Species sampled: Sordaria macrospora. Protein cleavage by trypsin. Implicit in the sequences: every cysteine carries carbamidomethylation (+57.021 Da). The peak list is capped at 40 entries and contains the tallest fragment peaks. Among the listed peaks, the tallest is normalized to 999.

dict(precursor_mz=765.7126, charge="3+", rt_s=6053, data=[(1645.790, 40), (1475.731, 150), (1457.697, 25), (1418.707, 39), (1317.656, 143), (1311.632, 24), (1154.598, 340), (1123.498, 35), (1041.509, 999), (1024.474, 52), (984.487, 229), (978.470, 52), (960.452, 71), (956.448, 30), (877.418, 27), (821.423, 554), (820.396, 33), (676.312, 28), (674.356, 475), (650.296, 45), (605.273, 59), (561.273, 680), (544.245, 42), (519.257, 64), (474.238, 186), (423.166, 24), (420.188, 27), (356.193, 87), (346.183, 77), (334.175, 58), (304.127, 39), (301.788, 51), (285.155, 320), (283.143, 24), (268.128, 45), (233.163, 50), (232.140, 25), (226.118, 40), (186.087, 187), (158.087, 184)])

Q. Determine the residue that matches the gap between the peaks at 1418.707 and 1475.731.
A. The distance between the peaks is 57.024, which fits the residue mass of glycine (G), 57.021.

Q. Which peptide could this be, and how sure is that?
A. NAVAYMGLGTYLGYFISQNGR
Confidence: 99%

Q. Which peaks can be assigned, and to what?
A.
- b2, 186.087
- y2, 232.140
- b3-NH3, 268.128
- b3, 285.155
- VAY internal, 334.175
- y3, 346.183
- b4, 356.193
- AYMG internal, 423.166
- y4, 474.238
- b5, 519.257
- y5-NH3, 544.245
- y5, 561.273
- b6, 650.296
- y6, 674.356
- b8, 820.396
- y7, 821.423
- b9, 877.418
- b10-H2O, 960.452
- b10, 978.470
- y8, 984.487
- y9-NH3, 1024.474
- y9, 1041.509
- y10, 1154.598
- b13, 1311.632
- y11, 1317.656
- y12, 1418.707
- y13, 1475.731

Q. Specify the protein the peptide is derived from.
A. TauD/TfdA-like domain-containing protein (SMACR_02737, A0A8S9A6P8), residues 149 to 169.

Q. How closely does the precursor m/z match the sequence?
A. A theoretical m/z of 765.7124 puts the error at +0.3 ppm.

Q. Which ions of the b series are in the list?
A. b2, b3, b4, b5, b6, b8, b9, b10 and b13.

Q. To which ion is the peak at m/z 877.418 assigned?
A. The signal at m/z 877.418 is annotated b9: the first 9 residues (NAVAYMGLG), charge 1+.